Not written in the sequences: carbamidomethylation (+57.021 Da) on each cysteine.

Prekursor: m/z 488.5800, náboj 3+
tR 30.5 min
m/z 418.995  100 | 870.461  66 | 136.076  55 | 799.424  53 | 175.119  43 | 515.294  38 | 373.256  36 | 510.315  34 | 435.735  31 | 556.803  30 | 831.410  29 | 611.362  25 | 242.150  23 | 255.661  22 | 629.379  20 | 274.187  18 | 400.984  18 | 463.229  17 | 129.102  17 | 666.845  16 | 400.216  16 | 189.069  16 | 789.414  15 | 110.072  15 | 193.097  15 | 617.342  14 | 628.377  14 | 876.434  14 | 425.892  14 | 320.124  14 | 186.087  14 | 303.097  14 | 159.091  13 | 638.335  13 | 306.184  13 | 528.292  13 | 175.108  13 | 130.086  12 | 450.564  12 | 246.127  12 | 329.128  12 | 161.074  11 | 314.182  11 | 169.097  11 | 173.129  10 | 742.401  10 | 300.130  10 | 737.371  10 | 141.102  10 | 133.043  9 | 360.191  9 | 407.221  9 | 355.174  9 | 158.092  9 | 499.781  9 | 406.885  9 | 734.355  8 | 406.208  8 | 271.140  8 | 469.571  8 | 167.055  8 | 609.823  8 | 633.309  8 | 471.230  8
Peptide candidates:
- MGYK(+114.04)AGMTHVVR, probability 99%
Modified residues: a diglycine remnant of ubiquitin on K4; Explained intensity: 49%; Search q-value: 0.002; From protein: 60s ribosomal protein l3 (A0A0F7SSD0); Observed mass: 1462.718 Da; Peptide ends: one end was not made by the enzyme
Fragment ions: y(1)+ 175.119, y(2)+ 274.187, y(3)+ 373.256, y(4)+ 510.315, y(4)++ 255.661, y(5)+ 611.362, y(5)++ 306.184, y(6)+ 742.401, y(7)+ 799.424, y(7)++ 400.216, y(8)+ 870.461, y(8)++ 435.735, y(9)++ 556.803, y(10)++ 638.335, y(10)+++ 425.892, y(11)++ 666.845, b(2)+ 189.069, y(1)-NH3+ 158.092, a(2)+ 161.074, internal K(+114.04)A 314.182, internal YK(+114.04) 406.208, internal GYK(+114.04) 463.229, Imm-H 110.072, Imm-Y 136.076

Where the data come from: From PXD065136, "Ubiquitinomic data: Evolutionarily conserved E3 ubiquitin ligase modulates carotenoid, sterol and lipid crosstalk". Derived from Phaffia rhodozyma. Proteins were extracted from 12 h cultures in urea buffer, alkylated with iodoacetamide, digested with trypsin and desalted on C18. K-ε-GG peptides were enriched by antibody. Analysis used nanoLC C18 on a Q Exactive HF-X in positive mode, DDA top20 with HCD. Recorded for this sample: strain: CBS 6938; material: cells; time: 12 h culture; extract: K-ε-GG ubiquitin remnant peptide enrichment. The digestion used trypsin. The measurements used Q Exactive HF-X as the mass spectrometer and HCD for fragmentation.